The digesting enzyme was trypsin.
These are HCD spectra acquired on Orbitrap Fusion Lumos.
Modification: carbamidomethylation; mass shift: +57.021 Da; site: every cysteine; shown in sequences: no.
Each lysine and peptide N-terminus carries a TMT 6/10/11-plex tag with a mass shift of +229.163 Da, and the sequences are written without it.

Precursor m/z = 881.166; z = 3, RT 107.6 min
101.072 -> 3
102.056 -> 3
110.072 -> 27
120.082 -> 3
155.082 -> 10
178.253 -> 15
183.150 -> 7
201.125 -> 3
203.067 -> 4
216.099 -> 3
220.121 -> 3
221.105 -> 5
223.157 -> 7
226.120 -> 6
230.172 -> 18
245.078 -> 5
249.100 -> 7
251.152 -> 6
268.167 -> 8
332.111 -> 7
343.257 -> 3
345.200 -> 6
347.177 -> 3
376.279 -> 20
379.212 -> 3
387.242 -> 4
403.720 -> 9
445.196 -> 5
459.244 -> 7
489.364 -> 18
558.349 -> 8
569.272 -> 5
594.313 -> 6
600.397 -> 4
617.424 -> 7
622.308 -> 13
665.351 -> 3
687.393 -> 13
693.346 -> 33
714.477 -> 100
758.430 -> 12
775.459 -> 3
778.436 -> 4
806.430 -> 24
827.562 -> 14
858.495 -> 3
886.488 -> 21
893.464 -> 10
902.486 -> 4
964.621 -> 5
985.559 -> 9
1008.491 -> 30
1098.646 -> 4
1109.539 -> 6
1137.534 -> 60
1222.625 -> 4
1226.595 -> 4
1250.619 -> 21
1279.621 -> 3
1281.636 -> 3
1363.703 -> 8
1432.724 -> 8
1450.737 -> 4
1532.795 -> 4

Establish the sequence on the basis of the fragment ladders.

From precursor m/z 881.166 and charge 3+, the neutral mass comes to 2640.476 Da.

y series from the C-terminal end, starting value H2O + H+ (19.018):
y1 376.279: +357.261 = K(+229.16)
y2 489.364: +113.085 = L/I
y3 617.424: +128.060 = Q
y4 714.477: +97.053 = P
y5 827.562: +113.085 = L/I
y6 964.621: +137.059 = H
Step from the last y ion to MH+: 1676.86 = an unresolved gap

In the b series, reading runs from the N-terminus and begins at a proton (1.007):
b1 345.200: +344.193 = D with the terminal +229.16
b2 459.244: +114.044 = N
b3 622.308: +163.064 = Y
b4 693.346: +71.038 = A
b5 806.430: +113.084 = L/I
b6 893.464: +87.034 = S
b7 1008.491: +115.027 = D
b8 1137.534: +129.043 = E
b9 1250.619: +113.085 = L/I
b10 1363.703: +113.084 = L/I
b11 1450.737: +87.034 = S

Across the two ladders, b 1450.737 to the complement of y 964.621: 227.13 = possibly A + R, or L/I + N, or Q + V (order not shown)

Putting the steps together: DNYALSDELLS<gap 227.13>HLPQLK. This is not a full sequence. Each L may be isoleucine.

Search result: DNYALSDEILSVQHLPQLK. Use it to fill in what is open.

227.13: VQ, 227.127 by calculation
The peptide's calculated mass is 2640.453 Da.

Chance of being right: 99%
Matched peaks: 714.477 [y4], 1137.534 [b8], 693.346 [b4], 1008.491 [b7], 110.072 [Imm-H], 806.430 [b5], 1250.619 [b9], 376.279 [y1], 489.364 [y2], 230.172 [whole tag], 827.562 [y5], 622.308 [b3], 893.464 [b6], 1432.724 [b11-H2O], 1363.703 [b10], 332.111 [internal SDE], 617.424 [y3], 459.244 [b2], 223.157 [internal HL-CO], 226.120 [internal PQ], 251.152 [internal HL], 345.200 [b1], 1109.539 [a8], 594.313 [a3], 964.621 [y6], 245.078 [internal DE], 445.196 [internal LSDE], 203.067 [internal SD], 778.436 [a5], 1222.625 [a9], 1450.737 [b11], 600.397 [y3-NH3], 379.212 [internal QHL], 665.351 [a4], 102.056 [Imm-E], 101.072 [Imm-Q], 201.125 [internal LS]